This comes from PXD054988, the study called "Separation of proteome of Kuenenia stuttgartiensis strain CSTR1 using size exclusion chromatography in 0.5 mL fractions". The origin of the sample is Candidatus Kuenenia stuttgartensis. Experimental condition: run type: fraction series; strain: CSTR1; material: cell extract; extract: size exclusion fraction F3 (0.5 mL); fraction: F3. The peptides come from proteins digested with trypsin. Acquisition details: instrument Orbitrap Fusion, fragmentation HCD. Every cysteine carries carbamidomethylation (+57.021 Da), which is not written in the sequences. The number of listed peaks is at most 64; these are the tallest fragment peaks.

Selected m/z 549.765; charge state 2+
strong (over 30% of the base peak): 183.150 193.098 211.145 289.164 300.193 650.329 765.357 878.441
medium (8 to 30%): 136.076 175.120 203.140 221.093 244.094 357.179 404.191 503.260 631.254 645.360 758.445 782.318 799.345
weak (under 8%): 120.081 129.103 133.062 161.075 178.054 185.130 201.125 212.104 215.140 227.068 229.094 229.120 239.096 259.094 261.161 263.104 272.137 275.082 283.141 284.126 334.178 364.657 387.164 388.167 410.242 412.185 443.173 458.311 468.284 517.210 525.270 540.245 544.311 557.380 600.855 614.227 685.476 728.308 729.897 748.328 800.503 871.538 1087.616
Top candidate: GYIDFVDNR
Est. probability: 99%
Could also be: none close
Modifications: none; Chemical formula: C49H71N13O16; Monoisotopic mass: 1097.5142 Da; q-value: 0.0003; Protein match: RND multidrug efflux membrane fusion protein MexE-like protein (MexE, Q1PZQ8); Species: Kuenenia stuttgartiensis; Measured neutral mass: 1097.515 Da; Stretches of unproven order: G1-Y2
Identified fragments: {"120.08": "immonium F", "136.08": "immonium Y", "175.12": "y1", "193.10": "a2", "201.13": "internal ID-CO", "221.09": "b2", "229.12": "internal ID", "263.10": "internal DF", "272.14": "y2-NH3", "289.16": "y2", "334.18": "b3", "387.16": "y3-NH3", "404.19": "y3", "503.26": "y4", "650.33": "y5", "748.33": "y6-NH3", "765.36": "y6", "878.44": "y7"}